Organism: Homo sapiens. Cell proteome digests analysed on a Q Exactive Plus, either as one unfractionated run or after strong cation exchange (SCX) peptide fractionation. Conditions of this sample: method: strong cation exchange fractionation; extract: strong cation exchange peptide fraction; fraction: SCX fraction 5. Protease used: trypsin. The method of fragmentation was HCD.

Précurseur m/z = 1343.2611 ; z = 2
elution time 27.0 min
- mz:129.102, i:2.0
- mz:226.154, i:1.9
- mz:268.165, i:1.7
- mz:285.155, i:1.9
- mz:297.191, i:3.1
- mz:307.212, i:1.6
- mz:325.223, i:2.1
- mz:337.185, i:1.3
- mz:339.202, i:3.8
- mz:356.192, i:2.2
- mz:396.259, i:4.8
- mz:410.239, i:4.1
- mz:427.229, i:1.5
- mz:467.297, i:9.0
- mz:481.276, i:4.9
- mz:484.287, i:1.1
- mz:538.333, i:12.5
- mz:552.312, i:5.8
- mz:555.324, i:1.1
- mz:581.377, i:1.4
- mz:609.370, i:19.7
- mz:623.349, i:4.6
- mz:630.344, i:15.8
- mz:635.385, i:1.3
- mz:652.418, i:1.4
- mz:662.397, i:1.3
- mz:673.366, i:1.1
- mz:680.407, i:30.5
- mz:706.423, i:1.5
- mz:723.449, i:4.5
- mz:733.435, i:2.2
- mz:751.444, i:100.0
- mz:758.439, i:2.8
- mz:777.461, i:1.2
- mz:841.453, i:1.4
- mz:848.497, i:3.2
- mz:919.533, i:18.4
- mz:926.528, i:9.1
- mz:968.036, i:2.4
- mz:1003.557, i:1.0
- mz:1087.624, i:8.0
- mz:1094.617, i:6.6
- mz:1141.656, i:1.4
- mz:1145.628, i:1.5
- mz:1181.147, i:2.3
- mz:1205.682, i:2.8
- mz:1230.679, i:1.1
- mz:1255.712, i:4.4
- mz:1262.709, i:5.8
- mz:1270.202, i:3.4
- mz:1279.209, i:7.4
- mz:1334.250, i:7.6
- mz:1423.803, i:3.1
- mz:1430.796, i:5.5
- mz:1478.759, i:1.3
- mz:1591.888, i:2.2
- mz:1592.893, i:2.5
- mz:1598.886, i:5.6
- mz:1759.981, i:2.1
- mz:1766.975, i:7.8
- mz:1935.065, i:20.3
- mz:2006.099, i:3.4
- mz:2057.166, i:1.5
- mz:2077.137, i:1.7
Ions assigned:
mz,ion
630.344,y(5)
758.439,y(6)
926.528,y(8)
1094.617,y(10)
1262.709,y(12)
1430.796,y(14)
1598.886,y(16)
1766.975,y(18)
1935.065,y(20)
968.036,y(20)²⁺
2006.099,y(21)
1003.557,y(21)²⁺
2077.137,y(22)
1145.628,y(25)²⁺
1181.147,y(26)²⁺
1230.679,y(27)²⁺
1279.209,y(28)²⁺
226.154,b(2)
325.223,b(3)
396.259,b(4)
467.297,b(5)
538.333,b(6)
609.370,b(7)
680.407,b(8)
751.444,b(9)
848.497,b(10)
919.533,b(11)
1087.624,b(13)
1255.712,b(15)
1423.803,b(17)
1591.888,b(19)
1759.981,b(21)
1205.682,b(27)²⁺
1270.202,b(28)²⁺
129.102,y(1)-H2O
307.212,b(3)-H2O
662.397,b(8)-H2O
733.435,b(9)-H2O
581.377,a(7)
723.449,a(9)
1334.250,parent-H2O²⁺
268.165,PVA internal
285.155,AAAA internal
297.191,PAK internal
337.185,APAP internal
339.202,PVAA internal
410.239,PVAAA internal
481.276,PVAAAA internal
1592.893,b(19)+i
Plausible peptides: {"KPVAAAAAAPAPAPAPAPAPAPAKPKEEK": "99%"}
Formula: C123H201N33O34; Protein: Myosin light chain 1/3, skeletal muscle isoform (MYL1, P05976); Neutral mass: 2684.508 Da; Order not fixed by the main ion series: P12-A13, P14-A15, P16-A17, P18-A19, P20-A21, P22-A23, P25-E27